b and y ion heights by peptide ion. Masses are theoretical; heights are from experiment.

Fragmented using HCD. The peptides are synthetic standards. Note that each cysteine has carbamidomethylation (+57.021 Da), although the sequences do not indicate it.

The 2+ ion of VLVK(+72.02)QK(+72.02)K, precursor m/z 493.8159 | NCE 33
(147.113,8) = y1
(213.160,49) = b2
(312.228,2) = b3
(338.205,4) = y4++
(347.229,29) = y2
(387.740,16) = y5++
(444.282,7) = y6++
(475.287,23) = y3
(512.344,1) = b4
(675.404,70) = y4
(774.472,100) = y5
(887.556,27) = y6

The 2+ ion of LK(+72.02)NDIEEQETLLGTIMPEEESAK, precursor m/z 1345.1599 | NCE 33
(147.113,6) = y1
(305.182,13) = y3
(314.207,19) = b2
(428.250,8) = b3
(543.277,22) = b4
(563.267,10) = y5
(656.361,12) = b5
(785.404,6) = b6
(789.362,100) = y7
(920.403,44) = y8
(1033.487,12) = y9
(1134.535,7) = y10
(1191.556,51) = y11
(1304.640,21) = y12
(1417.724,12) = y13

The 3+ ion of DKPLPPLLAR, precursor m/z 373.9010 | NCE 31
(175.119,37) = y1
(180.124,2) = y3++
(244.129,4) = b2
(246.156,19) = y2
(276.163,31) = b5++
(285.192,10) = y5++
(324.689,4) = b6++
(333.719,14) = y6++
(341.182,10) = b3
(359.240,50) = y3
(437.773,1) = b8++
(454.266,64) = b4
(472.324,36) = y4
(551.319,24) = b5
(569.377,100) = y5
(666.430,6) = y6
(761.456,3) = b7

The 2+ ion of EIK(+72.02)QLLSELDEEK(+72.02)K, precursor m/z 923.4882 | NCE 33
(147.113,12) = y1
(243.134,6) = b2
(347.229,49) = y2
(443.250,26) = b3
(476.271,12) = y3
(571.309,9) = b4
(605.314,21) = y4
(684.393,12) = b5
(720.341,25) = y5
(802.425,4) = y12++
(833.425,27) = y6
(962.468,26) = y7
(1049.500,94) = y8
(1162.584,100) = y9
(1275.668,45) = y10
(1403.726,19) = y11

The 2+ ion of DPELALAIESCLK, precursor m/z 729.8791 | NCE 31
(147.113,40) = y1
(213.087,47) = b2
(260.197,18) = y2
(342.130,100) = b3
(420.228,4) = y3
(455.214,24) = b4
(507.260,14) = y4
(526.251,19) = b5
(559.318,8) = y10++
(636.302,31) = y5
(639.335,16) = b6
(710.372,12) = b7
(749.386,29) = y6
(820.423,19) = y7
(933.507,19) = y8
(1004.544,23) = y9
(1117.629,32) = y10
(1246.671,17) = y11

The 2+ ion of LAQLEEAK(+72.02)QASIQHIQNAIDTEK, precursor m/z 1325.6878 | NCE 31
(147.113,17) = y1
(185.128,13) = b2
(276.155,10) = y2
(313.187,69) = b3
(377.203,81) = y3
(426.271,21) = b4
(492.230,100) = y4
(555.314,31) = b5
(605.314,41) = y5
(621.322,1) = b11++
(676.351,25) = y6
(684.356,16) = b6
(755.393,43) = b7
(790.394,44) = y7
(848.437,1) = y15++
(866.965,4) = b15++
(918.453,55) = y8
(948.495,1) = y16++
(955.509,32) = b8
(984.013,4) = y17++
(1031.537,39) = y9
(1048.535,15) = y18++
(1083.568,11) = b9
(1113.056,21) = y19++
(1137.590,10) = b20++
(1154.605,21) = b10
(1168.596,31) = y10
(1169.598,46) = y20++
(1233.627,3) = y21++
(1241.637,2) = b11
(1269.146,3) = y22++
(1296.654,25) = y11
(1409.738,13) = y12
(1482.780,6) = b13
(1496.770,26) = y13
(1567.807,17) = y14
(1619.839,1) = b14
(1695.866,11) = y15
(1732.923,6) = b15
(1860.981,9) = b16
(1895.982,16) = y16

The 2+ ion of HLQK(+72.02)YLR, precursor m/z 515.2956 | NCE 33
(175.119,18) = y1
(251.150,47) = b2
(288.203,3) = y2
(290.166,1) = b4++
(326.195,1) = y4++
(379.209,3) = b3
(390.224,1) = y5++
(451.266,6) = y3
(579.325,5) = b4
(651.382,18) = y4
(742.388,5) = b5
(779.441,100) = y5
(855.472,2) = b6
(892.525,84) = y6

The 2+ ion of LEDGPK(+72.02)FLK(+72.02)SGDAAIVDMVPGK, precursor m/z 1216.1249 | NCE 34
(147.113,9) = y1
(204.134,18) = y2
(243.134,2) = b2
(301.187,100) = y3
(358.161,1) = b3
(400.255,9) = y4
(415.182,2) = b4
(512.235,1) = b5
(531.296,5) = y5
(646.323,7) = y6
(712.351,7) = b6
(716.354,2) = b12++
(730.377,3) = y14++
(745.391,6) = y7
(858.475,2) = y8
(859.420,7) = b7
(929.512,1) = y9
(972.504,4) = b8
(1000.550,3) = y10
(1115.577,1) = y11
(1159.583,3) = y21++
(1259.630,10) = y13
(1259.652,10) = b10
(1431.700,1) = b12
(1459.746,7) = y14
(1502.737,1) = b13
(1572.830,4) = y15
(1573.774,5) = b14
(1686.859,1) = b15
(1719.899,3) = y16

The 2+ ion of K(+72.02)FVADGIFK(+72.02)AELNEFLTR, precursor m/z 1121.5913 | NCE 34
(175.119,19) = y1
(276.167,7) = y2
(348.192,71) = b2
(389.251,8) = y3
(447.260,69) = b3
(518.297,10) = b4
(536.319,25) = y4
(633.324,8) = b5
(665.362,5) = y5
(779.405,19) = y6
(892.489,30) = y7
(1021.531,27) = y8
(1021.533,27) = y17++
(1034.536,11) = b17++
(1092.568,74) = y9
(1292.684,50) = y10
(1439.753,100) = y11
(1552.837,8) = y12
(1609.858,37) = y13
(1724.885,25) = y14
(1795.922,30) = y15
(1894.991,11) = y16

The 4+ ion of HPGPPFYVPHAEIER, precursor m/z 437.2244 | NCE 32
(175.119,21) = y1
(195.100,11) = b4++
(209.126,1) = y3++
(235.119,62) = b2
(243.627,11) = b5++
(252.133,1) = y6+++
(292.140,51) = b3
(304.162,4) = y2
(377.191,1) = b10+++
(377.696,38) = y6++
(389.193,91) = b4
(426.222,100) = y7++
(475.756,7) = y8++
(485.586,2) = y12+++
(486.246,2) = b5
(546.288,6) = y4
(557.288,15) = y9++
(565.283,1) = b10++
(617.325,33) = y5
(630.822,3) = y10++
(633.314,15) = b6
(679.349,4) = y11++
(727.875,1) = y12++
(754.384,9) = y6
(756.386,1) = y13++
(786.386,1) = b14++
(796.378,3) = b7
(851.437,49) = y7
(950.505,2) = y8
(1113.569,2) = y9